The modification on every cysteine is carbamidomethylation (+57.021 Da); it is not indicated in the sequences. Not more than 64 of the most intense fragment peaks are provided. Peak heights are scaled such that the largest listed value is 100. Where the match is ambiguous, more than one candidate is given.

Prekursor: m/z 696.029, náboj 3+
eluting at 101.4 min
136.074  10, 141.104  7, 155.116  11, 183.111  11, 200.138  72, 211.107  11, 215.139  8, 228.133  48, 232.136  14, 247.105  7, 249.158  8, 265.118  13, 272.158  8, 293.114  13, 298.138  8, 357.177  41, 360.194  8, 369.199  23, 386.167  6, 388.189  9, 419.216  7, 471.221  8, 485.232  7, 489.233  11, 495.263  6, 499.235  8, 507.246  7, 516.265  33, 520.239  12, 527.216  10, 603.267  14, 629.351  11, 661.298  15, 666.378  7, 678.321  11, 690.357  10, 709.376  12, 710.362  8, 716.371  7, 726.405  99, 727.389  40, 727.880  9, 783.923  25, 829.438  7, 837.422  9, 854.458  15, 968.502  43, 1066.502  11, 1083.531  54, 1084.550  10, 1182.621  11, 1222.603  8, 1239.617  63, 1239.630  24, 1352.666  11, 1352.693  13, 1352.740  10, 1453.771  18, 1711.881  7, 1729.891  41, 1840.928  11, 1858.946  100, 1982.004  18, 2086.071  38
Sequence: NIEYLTLGVDNQPLFHGR
Confidence: firm
PTMs: none; Chemical formula: C94H144N26O28; Theoretical neutral mass: 2085.0643 Da; Share of listed intensity explained: 78%; Precursor neutral mass: 2085.065 Da
Assignments:
mz,ion
136.074,imm. Y
200.138,a2
211.107,b2-NH3
215.139,LT internal
228.133,b2
265.118,EY-CO internal
272.158,TLG internal
293.114,EY internal
357.177,b3
369.199,y3
386.167,GVDN internal
419.216,y7-NH3^2+
499.235,y4-NH3
507.246,EYLT internal
516.265,y4
520.239,b4
629.351,y5
690.357,precursor-NH3^3+
709.376,y6-NH3
716.371,b6-H2O
726.405,y6
727.389,y13^2+
783.923,y14^2+
829.438,b7-H2O
837.422,y7-NH3
854.458,y7
968.502,y8
1066.502,y9-NH3
1083.531,y9
1222.603,y11-NH3
1239.617,y11
1352.693,y12
1453.771,y13
1711.881,y15-H2O
1729.891,y15
1840.928,y16-H2O
1858.946,y16
2086.071,precursor

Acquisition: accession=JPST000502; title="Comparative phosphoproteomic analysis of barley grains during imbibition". Sample conditions: organism: Hordeum vulgare; strain: Golden Promise; material: embryo; extract: phosphopeptide enrichment (HAMMOC, titania). Digestion: trypsin. The instrument was TripleTOF 5600.